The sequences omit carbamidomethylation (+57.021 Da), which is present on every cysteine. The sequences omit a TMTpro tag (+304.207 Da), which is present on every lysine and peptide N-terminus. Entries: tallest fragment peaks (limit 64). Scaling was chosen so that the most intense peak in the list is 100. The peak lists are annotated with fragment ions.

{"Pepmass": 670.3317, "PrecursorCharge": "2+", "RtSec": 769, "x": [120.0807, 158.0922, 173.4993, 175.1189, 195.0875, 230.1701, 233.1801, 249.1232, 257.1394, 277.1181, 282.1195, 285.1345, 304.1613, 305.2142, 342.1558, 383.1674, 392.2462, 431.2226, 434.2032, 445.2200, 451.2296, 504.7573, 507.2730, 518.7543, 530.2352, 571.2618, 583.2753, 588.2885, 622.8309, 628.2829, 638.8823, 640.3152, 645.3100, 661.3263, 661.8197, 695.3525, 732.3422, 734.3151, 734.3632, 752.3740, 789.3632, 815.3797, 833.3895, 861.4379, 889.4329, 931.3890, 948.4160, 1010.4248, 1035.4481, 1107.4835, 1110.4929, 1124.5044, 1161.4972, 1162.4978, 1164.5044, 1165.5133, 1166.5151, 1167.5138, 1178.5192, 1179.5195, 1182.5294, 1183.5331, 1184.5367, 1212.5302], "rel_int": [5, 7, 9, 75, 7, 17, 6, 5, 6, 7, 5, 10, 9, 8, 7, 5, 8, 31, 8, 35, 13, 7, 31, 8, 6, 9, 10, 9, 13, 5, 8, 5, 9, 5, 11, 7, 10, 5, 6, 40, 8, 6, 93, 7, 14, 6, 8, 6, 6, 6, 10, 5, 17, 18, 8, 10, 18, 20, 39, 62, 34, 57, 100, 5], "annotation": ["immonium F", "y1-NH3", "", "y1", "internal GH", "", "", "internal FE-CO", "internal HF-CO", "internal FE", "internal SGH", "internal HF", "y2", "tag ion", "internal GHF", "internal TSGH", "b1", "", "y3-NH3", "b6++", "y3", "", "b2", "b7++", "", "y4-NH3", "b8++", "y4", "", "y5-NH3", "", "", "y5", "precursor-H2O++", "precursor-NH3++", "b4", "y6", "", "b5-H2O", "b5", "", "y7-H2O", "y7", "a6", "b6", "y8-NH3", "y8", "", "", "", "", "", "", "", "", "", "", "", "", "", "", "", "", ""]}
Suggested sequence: SDTSGHFER
Chance of being right: 0.99
Monoisotopic mass: 1338.6489 Da | Mass error: -0.0 ppm | Explained intensity: 49% | Protein: Annexin (Anxa7, F7F6D1) | Position in protein: 322-330 | Species: Rattus norvegicus | Order not shown by the fragments: none

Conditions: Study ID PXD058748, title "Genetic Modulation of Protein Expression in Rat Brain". Sample source (organism): Rattus norvegicus. Sample conditions: material: whole brain. Digestion was done with trypsin. Instrument: Orbitrap Fusion (fragmentation by HCD).